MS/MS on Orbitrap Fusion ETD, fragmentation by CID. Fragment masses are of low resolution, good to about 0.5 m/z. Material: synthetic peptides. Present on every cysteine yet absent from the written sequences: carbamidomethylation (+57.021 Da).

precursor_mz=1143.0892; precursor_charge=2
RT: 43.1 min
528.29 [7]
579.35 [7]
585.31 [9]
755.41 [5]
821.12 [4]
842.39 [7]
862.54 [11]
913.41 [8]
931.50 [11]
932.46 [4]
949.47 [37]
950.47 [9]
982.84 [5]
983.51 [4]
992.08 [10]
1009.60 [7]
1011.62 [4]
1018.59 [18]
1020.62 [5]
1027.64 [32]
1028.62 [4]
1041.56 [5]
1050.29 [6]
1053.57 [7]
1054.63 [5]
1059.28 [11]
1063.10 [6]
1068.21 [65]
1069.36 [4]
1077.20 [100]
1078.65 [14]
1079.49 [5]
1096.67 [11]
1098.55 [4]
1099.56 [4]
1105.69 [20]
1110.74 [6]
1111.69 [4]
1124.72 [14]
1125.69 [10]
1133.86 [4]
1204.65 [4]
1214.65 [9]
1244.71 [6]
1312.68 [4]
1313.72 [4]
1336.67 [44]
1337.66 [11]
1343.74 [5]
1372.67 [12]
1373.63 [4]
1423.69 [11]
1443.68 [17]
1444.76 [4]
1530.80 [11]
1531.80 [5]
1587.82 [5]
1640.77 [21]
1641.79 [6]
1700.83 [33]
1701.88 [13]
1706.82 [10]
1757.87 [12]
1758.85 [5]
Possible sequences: {"GASLLHPWSPPTQASGLGPQAVGG": "99%"}
PTMs: none; Chemical formula: C102H157N29O31; Calculated mass: 2284.1600 Da; Mass error: +1.7 ppm; Explained intensity: 75%; Bond coverage: 13 of 23; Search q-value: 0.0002; Measured neutral mass: 2284.164 Da
Peak labels: 528.29 -> y6; 579.35 -> b6; 585.31 -> y7; 755.41 -> y9; 842.39 -> y10; 862.54 -> b8; 913.41 -> y11; 931.50 -> b9-18; 949.47 -> b9; 950.47 -> b9 M+1; 992.08 -> b20(2+); 1018.59 -> a10 or b21-18(2+); 1027.64 -> b21(2+); 1041.56 -> y12; 1068.21 -> b22-18(2+); 1077.20 -> b22(2+); 1096.67 -> b23-18(2+); 1105.69 -> b23(2+) or y23-18(2+); 1244.71 -> b12; 1336.67 -> y15; 1337.66 -> y15 M+1; 1372.67 -> b13; 1373.63 -> b13 M+1; 1423.69 -> y16; 1443.68 -> b14; 1444.76 -> b14 M+1; 1530.80 -> b15; 1531.80 -> b15 M+1; 1587.82 -> b16; 1700.83 -> b17; 1701.88 -> b17 M+1; 1706.82 -> y18; 1757.87 -> b18; 1758.85 -> b18 M+1